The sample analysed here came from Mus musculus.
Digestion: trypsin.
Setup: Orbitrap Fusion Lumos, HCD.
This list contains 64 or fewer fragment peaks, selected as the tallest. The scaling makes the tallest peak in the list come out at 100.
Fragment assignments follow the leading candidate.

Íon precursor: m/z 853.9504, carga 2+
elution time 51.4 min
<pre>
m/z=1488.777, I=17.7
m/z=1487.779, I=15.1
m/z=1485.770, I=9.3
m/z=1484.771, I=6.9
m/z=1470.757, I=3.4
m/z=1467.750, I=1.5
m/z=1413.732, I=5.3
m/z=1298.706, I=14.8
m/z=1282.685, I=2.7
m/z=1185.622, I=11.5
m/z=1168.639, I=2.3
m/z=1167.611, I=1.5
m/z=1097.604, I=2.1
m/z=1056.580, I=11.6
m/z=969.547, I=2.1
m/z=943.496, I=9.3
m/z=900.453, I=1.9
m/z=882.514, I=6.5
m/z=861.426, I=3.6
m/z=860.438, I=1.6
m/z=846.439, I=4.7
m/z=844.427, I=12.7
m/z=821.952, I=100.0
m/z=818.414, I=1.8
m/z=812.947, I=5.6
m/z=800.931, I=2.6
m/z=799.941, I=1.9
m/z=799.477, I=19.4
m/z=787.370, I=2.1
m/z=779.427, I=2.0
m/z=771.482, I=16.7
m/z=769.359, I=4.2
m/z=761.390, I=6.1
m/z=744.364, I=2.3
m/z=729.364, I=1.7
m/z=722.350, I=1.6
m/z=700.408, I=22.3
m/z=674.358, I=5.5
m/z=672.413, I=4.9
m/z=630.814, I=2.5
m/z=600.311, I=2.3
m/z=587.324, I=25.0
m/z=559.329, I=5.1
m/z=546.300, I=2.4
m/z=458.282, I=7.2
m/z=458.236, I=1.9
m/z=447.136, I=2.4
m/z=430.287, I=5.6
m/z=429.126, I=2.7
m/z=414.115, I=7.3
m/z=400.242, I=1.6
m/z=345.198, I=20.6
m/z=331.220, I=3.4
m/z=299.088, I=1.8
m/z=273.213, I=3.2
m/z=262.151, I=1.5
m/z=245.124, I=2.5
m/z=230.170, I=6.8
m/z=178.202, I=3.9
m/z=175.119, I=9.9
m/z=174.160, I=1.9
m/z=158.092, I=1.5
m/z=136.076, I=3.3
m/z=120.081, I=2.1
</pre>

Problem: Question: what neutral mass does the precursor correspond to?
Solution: 1705.886 Da, the result of (m/z minus 1.00728) times 2.

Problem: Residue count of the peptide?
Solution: 13 residues in total.

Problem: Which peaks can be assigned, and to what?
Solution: y1-NH3 158.09, y1 175.12, tag ion 230.17, y2-NH3 245.12, y2 262.15, b1 345.20, a2 430.29, y4-NH3 458.24, b2 458.28, y5 546.30, a3 559.33, b3 587.32, a4 672.41, y6 674.36, b4 700.41, y7-NH3 744.36, y7 761.39, a5 771.48, b5 799.48, precursor-CH4SO++ 821.95, y8-CH4SO 844.43, b6-CH4SO 882.51, y9-CH4SO 943.50, b7-CH4SO 969.55, y10-CH4SO 1056.58, b8-CH4SO 1097.60, b9-CH4SO 1168.64, y11-CH4SO 1185.62, b10-CH4SO 1282.69, y12-CH4SO 1298.71

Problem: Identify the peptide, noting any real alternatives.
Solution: (tmt)-DIELVM(ox)SQANVSR, probability 0.99

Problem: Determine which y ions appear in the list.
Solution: y1, y2, y5, y6 and y7.

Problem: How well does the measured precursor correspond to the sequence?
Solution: m/z (calc) = 853.9509; error = -0.5 ppm.

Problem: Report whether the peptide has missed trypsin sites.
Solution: Count: 0.

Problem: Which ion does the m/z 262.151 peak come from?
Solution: m/z 262.151, ion y2, the last 2 residues (SR), charge 1+.